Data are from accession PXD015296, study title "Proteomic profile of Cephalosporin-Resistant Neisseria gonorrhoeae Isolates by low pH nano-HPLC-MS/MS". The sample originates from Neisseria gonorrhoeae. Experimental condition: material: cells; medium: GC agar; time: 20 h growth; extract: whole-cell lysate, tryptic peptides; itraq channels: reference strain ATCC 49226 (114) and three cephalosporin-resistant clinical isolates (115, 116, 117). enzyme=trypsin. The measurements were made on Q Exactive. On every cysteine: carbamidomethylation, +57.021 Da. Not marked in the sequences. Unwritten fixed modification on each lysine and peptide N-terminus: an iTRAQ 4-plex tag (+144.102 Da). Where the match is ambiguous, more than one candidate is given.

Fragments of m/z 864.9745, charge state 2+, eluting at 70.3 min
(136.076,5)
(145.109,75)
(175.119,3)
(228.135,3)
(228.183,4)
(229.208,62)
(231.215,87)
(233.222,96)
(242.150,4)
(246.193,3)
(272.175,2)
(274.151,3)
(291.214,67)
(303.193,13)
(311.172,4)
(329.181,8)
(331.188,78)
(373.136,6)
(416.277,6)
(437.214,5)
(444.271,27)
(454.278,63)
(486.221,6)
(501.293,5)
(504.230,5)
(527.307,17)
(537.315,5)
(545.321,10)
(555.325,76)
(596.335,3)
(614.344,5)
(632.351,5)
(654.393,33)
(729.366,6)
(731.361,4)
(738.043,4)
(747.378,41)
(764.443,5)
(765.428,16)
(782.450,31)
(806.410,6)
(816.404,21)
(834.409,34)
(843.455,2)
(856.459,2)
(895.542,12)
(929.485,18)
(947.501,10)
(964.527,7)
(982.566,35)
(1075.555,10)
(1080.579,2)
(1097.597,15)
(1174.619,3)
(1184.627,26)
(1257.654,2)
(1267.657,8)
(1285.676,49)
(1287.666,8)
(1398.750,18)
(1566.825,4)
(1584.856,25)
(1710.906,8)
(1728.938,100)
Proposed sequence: WITSDSIQVTYK
Confidence: almost certain, 99%
Modifications: only the fixed ones
Formula: C74[13C]6H125N17[15N]2O23
Calculated monoisotopic mass: 1727.9338 Da
Bond coverage: 11 of 11
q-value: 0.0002
Neutral mass: 1727.934 Da
Order not fixed by the main ion series: none
Fragment annotation: y1+ (291.21), y2+ (454.28), y3+ (555.33), y4+ (654.39), y5+ (782.45), y6+ (895.54), y7+ (982.57), y8+ (1097.60), y9+ (1184.63), y10+ (1285.68), y11+ (1398.75), b1+ (331.19), b2+ (444.27), b3+ (545.32), b4+ (632.35), b5+ (747.38), b6+ (834.41), b7+ (947.50), b8+ (1075.56), b9+ (1174.62), y3-H2O+ (537.32), y5-H2O+ (764.44), y5-NH3+ (765.43), y8-NH3+ (1080.58), y10-H2O+ (1267.66), b3-H2O+ (527.31), b4-H2O+ (614.34), b5-H2O+ (729.37), b6-H2O+ (816.40), b7-H2O+ (929.49), b10-H2O+ (1257.65), a1+ (303.19), a2+ (416.28), a6+ (806.41), precursor-NH3++ (856.46), precursor+ (1728.94), int QV (228.14), int IQ (242.15), int SIQ-H2O (311.17), int SIQ (329.18), Y immonium (136.08), intact tag (145.11)